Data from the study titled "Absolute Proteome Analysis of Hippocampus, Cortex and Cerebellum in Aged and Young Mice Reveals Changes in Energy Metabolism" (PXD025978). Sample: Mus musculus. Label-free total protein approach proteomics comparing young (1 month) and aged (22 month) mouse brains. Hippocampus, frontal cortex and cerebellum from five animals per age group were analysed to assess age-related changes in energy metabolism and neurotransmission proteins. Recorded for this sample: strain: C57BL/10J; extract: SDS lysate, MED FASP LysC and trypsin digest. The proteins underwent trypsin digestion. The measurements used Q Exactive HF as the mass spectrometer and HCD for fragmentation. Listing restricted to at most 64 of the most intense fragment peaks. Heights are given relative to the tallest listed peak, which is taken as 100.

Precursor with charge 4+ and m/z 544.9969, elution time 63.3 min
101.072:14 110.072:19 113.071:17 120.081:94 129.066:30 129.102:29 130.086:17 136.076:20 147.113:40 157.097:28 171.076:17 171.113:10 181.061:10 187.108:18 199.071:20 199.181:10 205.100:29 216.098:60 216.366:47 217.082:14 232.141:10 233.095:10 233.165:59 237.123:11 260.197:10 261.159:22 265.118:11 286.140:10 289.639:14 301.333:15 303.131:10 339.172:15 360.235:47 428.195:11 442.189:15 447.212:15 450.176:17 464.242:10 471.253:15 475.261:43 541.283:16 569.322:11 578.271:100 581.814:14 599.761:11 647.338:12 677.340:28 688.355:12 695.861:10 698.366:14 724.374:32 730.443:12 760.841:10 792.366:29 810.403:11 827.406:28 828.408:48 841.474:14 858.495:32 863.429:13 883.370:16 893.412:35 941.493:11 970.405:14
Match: TNSPAWHDEFVTDVCN[+0.9840]GRK, probability 99%
Molecular formula: C93H137N27O32S
Theoretical neutral mass: 2175.9644 Da
Error: -2.7 ppm
Share of listed intensity explained: 44%
Taxon: Mus musculus
Measured neutral mass: 2175.958 Da
Stretches of unproven order: T1-N2, P4-W6, H7-V11, G17-R18
Marked peaks:
101.072 14 ?
110.072 19 imm H
113.071 17 ?
120.081 94 imm F
129.066 30 ?
129.102 29 y1-18
130.086 17 y1-17
136.076 20 ?
147.113 40 y1
157.097 28 ?
171.076 17 ?
171.113 10 ?
181.061 10 ?
187.108 18 ?
199.071 20 b2-17
199.181 10 ?
205.100 29 ?
216.098 60 b2
216.366 47 ?
217.082 14 int. TD
232.141 10 ?
233.095 10 ?
233.165 59 ?
237.123 11 ?
260.197 10 ?
261.159 22 ?
265.118 11 ?
286.140 10 ?
289.639 14 y5^2+
301.333 15 ?
303.131 10 b3
339.172 15 y6^2+
360.235 47 y3
428.195 11 ?
442.189 15 ?
447.212 15 y8^2+
450.176 17 ?
464.242 10 ?
471.253 15 ?
475.261 43 y4
541.283 16 ?
569.322 11 ?
578.271 100 y5
581.814 14 ?
599.761 11 ?
647.338 12 ?
677.340 28 y6
688.355 12 ?
695.861 10 ?
698.366 14 ?
724.374 32 ?
730.443 12 ?
760.841 10 y13^2+
792.366 29 y7
810.403 11 ?
827.406 28 ?
828.408 48 ?
841.474 14 ?
858.495 32 ?
863.429 13 ?
883.370 16 ?
893.412 35 y8
941.493 11 ?
970.405 14 ?